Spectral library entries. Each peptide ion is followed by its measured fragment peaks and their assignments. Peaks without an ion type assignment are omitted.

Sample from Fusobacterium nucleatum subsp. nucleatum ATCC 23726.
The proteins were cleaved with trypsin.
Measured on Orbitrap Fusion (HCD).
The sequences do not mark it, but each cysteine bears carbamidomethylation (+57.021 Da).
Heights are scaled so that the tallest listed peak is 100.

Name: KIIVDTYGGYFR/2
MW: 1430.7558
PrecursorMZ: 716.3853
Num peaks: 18
136.076 19 Y immonium
158.093 8 y1-NH3
175.119 37 y1
214.192 12 a2
224.176 13 b2-H2O
225.160 8 b2-NH3
242.187 11 b2
305.161 11 y2-NH3
327.276 10 a3
337.261 13 b3-H2O
355.271 14 b3
599.295 18 y5
762.359 17 y6
863.406 77 y7
978.433 74 y8
1077.500 81 y9
1190.585 100 y10
1303.669 25 y11
Confidence: high

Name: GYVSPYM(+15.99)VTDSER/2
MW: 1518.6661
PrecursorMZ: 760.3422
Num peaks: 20
136.076 39 Y immonium
175.119 19 y1
193.097 67 a2
221.092 64 b2
284.161 31 int(VSP)
320.161 22 b3
391.195 37 y3
408.160 13 int(PYM(+15.99))
525.250 13 y9-CH4SO²⁺
557.249 28 y9²⁺
607.270 32 y5
706.339 41 y6
789.376 33 y7-CH4SO
853.374 27 y7
952.440 26 y8-CH4SO
1016.438 18 y8
1049.493 100 y9-CH4SO
1113.490 29 y9
1136.525 51 y10-CH4SO
1200.523 15 y10
Confidence: high